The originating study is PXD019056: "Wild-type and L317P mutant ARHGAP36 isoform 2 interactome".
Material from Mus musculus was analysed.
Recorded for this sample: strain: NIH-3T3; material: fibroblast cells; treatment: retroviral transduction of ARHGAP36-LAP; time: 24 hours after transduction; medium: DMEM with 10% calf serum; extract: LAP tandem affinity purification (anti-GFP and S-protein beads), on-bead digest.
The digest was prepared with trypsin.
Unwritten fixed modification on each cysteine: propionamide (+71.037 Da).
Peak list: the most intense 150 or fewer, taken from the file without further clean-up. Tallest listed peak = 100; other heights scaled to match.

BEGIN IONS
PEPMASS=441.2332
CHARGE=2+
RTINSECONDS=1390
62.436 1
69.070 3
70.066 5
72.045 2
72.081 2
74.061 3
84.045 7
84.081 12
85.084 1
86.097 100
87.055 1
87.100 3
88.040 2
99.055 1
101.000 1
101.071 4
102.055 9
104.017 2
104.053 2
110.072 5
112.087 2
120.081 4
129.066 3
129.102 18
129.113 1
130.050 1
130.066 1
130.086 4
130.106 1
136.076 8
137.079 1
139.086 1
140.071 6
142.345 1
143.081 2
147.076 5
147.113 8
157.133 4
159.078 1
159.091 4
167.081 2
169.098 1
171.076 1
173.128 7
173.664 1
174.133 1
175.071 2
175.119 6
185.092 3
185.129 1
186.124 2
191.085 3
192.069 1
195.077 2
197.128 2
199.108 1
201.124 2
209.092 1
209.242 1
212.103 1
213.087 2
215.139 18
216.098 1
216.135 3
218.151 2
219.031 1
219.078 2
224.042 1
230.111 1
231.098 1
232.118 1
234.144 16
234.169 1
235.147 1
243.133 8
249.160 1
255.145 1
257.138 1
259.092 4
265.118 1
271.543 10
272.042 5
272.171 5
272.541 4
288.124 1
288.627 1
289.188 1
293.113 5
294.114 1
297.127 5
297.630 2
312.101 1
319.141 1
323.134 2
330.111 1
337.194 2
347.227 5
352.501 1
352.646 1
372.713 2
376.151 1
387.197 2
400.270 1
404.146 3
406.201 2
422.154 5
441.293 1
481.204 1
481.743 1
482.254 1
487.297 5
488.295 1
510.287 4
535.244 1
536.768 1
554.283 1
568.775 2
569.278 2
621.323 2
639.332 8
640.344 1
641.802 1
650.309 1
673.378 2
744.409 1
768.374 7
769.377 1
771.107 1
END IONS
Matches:
* IEEYISK (very high, 99%)
Monoisotopic mass: 880.4542 Da
Species: Mus musculus
Assigned peaks:
84.045: immonium E-H2O
84.081: immonium K-NH3
85.084: immonium K-NH3 isotope
86.097: immonium L/I
87.100: immonium L/I isotope
102.055: immonium E
129.102: y1-H2O
130.086: y1-NH3
136.076: immonium Y
137.079: immonium Y isotope
147.113: y1
173.128: int(IS-CO)
174.133: int(IS-CO) isotope
201.124: int(IS)
215.139: a2
216.135: y2-H2O
231.098: int(EE-CO)
234.144: y2
235.147: y2 isotope
243.133: b2
259.092: int(EE)
265.118: int(EY-CO)
293.113: int(EY)
294.114: int(EY) isotope
347.227: y3
404.146: int(EEY-H2O)
422.154: int(EEY)
510.287: y4
621.323: y5-H2O
639.332: y5
768.374: y6
769.377: y6 isotope